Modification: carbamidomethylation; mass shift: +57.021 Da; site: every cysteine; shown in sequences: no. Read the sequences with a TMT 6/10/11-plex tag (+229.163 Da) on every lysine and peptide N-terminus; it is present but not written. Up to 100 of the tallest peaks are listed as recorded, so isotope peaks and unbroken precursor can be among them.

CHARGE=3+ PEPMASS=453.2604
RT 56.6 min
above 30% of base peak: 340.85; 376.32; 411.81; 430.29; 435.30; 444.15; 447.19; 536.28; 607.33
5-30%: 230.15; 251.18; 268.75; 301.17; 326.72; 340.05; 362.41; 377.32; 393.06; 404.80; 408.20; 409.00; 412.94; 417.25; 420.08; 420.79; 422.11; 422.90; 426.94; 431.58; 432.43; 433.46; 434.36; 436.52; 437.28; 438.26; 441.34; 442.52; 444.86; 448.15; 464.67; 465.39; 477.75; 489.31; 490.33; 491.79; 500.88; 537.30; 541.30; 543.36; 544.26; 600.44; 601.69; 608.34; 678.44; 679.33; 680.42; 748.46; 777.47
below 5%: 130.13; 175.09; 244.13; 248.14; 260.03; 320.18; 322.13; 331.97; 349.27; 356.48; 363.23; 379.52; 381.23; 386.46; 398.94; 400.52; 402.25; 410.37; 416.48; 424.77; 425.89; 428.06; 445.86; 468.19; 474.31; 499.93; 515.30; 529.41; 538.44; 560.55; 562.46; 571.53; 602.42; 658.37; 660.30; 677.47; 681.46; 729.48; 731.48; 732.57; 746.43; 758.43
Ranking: {"AEIHAACK": "firm"}
Chemical formula: C53[13C]8H102N14[15N]2O16S | Precursor error: +0.3 ppm | Explained intensity: 47% | Measured neutral mass: 1356.759 Da | Order taken from the database: none
Peak labels: 376.32 y1 +K | 536.28 y2 +C | 607.33 y3 +A | 678.44 y4 +A | 408.20 y5++ +H | 464.67 y6++ +I | 301.17 b1 +A | 430.29 b2 +E | 543.36 b3 +I | 680.42 b4 +H | 340.85 b4++ | 411.81 b6++ +AA | 491.79 b7++ +C | 402.25 a2 | 447.19 precursor-H2O+++ | 377.32 y1 isotope | 537.30 y2 isotope | 544.26 b3 isotope | 608.34 y3 isotope | 679.33 y4 isotope | 681.46 b4 isotope

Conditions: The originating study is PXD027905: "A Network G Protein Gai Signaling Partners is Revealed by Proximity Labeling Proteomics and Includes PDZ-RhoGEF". The sample was obtained from Homo sapiens. The digesting enzyme was trypsin. How were the spectra acquired? On Orbitrap Fusion, using CID. Fragment m/z values are accurate only to about 0.5.